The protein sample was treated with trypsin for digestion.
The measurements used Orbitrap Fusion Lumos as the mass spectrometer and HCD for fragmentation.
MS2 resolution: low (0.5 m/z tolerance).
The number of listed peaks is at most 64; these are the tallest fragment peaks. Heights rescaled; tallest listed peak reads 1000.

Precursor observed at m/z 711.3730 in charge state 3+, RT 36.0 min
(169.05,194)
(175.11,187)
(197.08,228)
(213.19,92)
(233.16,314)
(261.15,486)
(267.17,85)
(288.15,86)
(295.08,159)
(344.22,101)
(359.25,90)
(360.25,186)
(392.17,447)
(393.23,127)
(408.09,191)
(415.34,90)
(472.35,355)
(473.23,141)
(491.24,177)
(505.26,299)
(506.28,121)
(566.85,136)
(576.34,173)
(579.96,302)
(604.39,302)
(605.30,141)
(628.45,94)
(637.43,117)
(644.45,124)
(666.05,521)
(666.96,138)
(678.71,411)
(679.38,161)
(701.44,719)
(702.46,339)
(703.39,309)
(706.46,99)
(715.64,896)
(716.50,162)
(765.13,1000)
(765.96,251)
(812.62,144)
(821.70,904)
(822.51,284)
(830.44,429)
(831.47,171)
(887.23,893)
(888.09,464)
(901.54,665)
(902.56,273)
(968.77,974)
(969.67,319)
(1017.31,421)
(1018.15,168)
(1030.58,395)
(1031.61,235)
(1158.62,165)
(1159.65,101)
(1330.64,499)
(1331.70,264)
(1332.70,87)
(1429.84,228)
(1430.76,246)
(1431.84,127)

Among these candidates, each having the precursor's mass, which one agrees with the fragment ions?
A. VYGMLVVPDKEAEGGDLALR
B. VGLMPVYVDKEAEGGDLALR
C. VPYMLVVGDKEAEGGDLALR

C: VPYMLVVGDKEAEGGDLALR. The number of matched b and y ions is 17 for A, 17 for B and 29 for C.

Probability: 0.99
Interpreted peaks:
ion	m/z
y1	175.11
b2	197.08
y2	288.15
y3	359.25
b3	360.25
y4	472.35
b4	491.24
a5	576.34
y11(2+)	579.96
b5	604.39
b5 iso1	605.30
y12-H2O(2+)	628.45
y12(2+)	637.43
y6	644.45
y13(2+)	666.05
y19(3+)	678.71
y7	701.44
y7 iso1	702.46
y14-H2O(2+)	706.46
y14(2+)	715.64
y15(2+)	765.13
y16-H2O(2+)	812.62
y16(2+)	821.70
y8	830.44
y8 iso1	831.47
y17(2+)	887.23
y9	901.54
y9 iso1	902.56
y18(2+)	968.77
y19(2+)	1017.31
y10	1030.58
y10 iso1	1031.61
y11	1158.62
y11 iso1	1159.65
y13	1330.64
y13 iso1	1331.70
y14	1429.84
y14 iso1	1430.76